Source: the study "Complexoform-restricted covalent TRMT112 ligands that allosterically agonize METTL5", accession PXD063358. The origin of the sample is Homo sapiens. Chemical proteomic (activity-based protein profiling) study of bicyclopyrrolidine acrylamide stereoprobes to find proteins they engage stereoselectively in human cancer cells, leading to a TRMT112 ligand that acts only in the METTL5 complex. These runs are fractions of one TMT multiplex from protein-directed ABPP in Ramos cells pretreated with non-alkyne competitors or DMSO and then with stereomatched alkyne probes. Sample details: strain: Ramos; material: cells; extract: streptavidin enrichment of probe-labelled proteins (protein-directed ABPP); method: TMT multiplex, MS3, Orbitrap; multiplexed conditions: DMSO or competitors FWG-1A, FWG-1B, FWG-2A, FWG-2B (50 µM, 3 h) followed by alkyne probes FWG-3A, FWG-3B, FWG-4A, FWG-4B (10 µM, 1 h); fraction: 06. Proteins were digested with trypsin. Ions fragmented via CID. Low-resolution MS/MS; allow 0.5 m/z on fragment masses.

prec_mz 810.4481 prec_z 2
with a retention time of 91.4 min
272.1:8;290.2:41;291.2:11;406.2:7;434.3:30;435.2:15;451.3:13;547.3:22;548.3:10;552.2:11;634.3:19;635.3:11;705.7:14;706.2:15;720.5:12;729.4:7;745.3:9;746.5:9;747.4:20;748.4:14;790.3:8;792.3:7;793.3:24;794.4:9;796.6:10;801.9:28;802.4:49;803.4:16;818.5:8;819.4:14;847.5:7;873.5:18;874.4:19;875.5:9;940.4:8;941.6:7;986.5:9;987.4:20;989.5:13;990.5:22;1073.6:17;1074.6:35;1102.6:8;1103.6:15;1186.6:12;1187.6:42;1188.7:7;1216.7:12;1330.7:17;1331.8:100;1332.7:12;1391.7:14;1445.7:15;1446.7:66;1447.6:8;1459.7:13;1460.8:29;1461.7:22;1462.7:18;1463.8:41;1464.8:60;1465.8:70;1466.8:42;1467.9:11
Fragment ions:
| m/z | ion |
|---|---|
| 290.2 | y_2 |
| 745.3 | y_6 |
| 802.4 | y_7 |
| 873.5 | y_8 |
| 986.5 | y_9 |
| 1073.6 | y_10 |
| 1186.6 | y_11 |
| 434.3 | b_1 |
| 547.3 | b_2 |
| 634.3 | b_3 |
| 747.4 | b_4 |
| 818.5 | b_5 |
| 989.5 | b_7 |
| 1102.6 | b_8 |
| 1330.7 | b_10 |
| 1445.7 | b_11 |
| 272.1 | y_2-H2O |
| 729.4 | b_4-H2O |
| 406.2 | a_1 |
| 847.5 | a_6 |
| 548.3 | b_2 13C |
| 803.4 | y_7 13C |
Top candidate: (+304.21)-ELSLAGNLLDDR 99%
Modifications: a TMTpro tag on the N-terminus
Theoretical neutral mass: 1618.8851 Da
Matched intensity: 28%
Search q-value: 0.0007
Organism: Homo sapiens
Stretches of unproven order: L9-D10